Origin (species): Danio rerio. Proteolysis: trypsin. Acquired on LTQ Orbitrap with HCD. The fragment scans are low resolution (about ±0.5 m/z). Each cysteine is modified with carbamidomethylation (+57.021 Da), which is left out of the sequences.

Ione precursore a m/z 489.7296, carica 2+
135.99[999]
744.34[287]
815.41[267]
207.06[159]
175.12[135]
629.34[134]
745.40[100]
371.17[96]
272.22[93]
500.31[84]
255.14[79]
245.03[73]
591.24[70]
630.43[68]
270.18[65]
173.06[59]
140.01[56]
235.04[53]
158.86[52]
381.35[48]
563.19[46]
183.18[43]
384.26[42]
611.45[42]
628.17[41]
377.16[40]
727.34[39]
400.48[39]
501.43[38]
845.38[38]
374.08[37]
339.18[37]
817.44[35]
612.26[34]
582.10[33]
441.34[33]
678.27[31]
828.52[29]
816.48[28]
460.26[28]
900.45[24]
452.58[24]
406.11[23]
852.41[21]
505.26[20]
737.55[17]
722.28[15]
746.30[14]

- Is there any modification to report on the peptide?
  No, there is none to report.

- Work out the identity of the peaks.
  175.12 y1
272.22 y2
371.17 y3
500.31 y4
629.34 y5
744.34 y6
815.41 y7
235.04 b2
255.14 y2-NH3
727.34 y6-NH3
207.06 a2
501.43 y4 iso1
630.43 y5 iso1
745.40 y6 iso1
816.48 y7 iso1

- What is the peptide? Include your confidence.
  YADEEVPR [high]

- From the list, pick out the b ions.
  b2.

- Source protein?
  Filamin-B isoform X1 (flnba, A0AC58GU10), residues 1495 to 1502.

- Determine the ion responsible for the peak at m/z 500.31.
  m/z 500.31 is labelled y4, which refers to the last 4 residues (EVPR), charge 1+.

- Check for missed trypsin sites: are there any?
  Count: 0.